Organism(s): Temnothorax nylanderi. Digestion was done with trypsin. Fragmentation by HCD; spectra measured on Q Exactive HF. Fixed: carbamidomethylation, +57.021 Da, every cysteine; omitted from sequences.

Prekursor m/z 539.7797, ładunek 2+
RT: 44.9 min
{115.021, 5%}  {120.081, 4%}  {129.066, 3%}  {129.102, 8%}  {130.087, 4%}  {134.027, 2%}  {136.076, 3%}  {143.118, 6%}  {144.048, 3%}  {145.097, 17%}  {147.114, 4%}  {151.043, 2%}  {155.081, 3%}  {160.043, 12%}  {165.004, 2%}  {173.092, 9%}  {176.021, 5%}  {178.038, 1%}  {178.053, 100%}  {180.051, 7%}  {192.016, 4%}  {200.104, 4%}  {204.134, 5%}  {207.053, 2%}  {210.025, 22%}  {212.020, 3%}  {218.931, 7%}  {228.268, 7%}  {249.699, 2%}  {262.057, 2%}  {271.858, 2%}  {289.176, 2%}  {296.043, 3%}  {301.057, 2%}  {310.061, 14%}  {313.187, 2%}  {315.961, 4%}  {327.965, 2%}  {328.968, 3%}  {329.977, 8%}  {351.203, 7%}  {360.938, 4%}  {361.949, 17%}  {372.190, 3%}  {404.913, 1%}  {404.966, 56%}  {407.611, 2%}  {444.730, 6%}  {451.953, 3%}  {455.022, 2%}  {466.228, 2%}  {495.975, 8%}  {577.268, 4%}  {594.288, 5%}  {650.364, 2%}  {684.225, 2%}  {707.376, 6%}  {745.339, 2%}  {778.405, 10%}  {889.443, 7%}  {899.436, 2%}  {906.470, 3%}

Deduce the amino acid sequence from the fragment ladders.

A neutral mass of 1077.545 Da follows from the precursor at m/z 539.7797 with charge 2+.

y ions in order from the C-terminus, measured from water plus a proton (19.018):
y1 147.114: +128.096 = K
y2 204.134: +57.020 = G
y3 351.203: +147.069 = F
y4 466.228: +115.025 = D
y5 594.288: +128.060 = Q
y6 707.376: +113.088 = L/I
y7 778.405: +71.029 = A
y8 906.470: +128.065 = Q
The last y ion falls 172.08 short of MH+, which corresponds to possibly A + T

Start at 1.007 (a proton) and follow the b series from the N-terminus:
b2 173.092: +172.085 = possibly A + T
b4 372.190: +199.098 = possibly A + Q

These steps get as far as <172.085>QALQDFGK, leaving the gaps open. I and L are not distinguished.

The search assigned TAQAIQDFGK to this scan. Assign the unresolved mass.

172.085 = TA (calculated 172.085)
Whole peptide: calculated 1077.545 Da, measured 1077.545.

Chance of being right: 99%
Labelled peaks: y1 +K 147.114, y2 +G 204.134, y3 +F 351.203, y4 +D 466.228, y5 +Q 594.288, y6 +I 707.376, y7 +A 778.405, y8 +Q 906.470, b2 +TA 173.092, b4 +QA 372.190, y1-H2O 129.102, y1-NH3 130.087, y5-NH3 577.268, y8-NH3 889.443, y8-H2O(2+) 444.730, b2-H2O 155.081, a2 145.097, internal QAI 313.187, imm F 120.081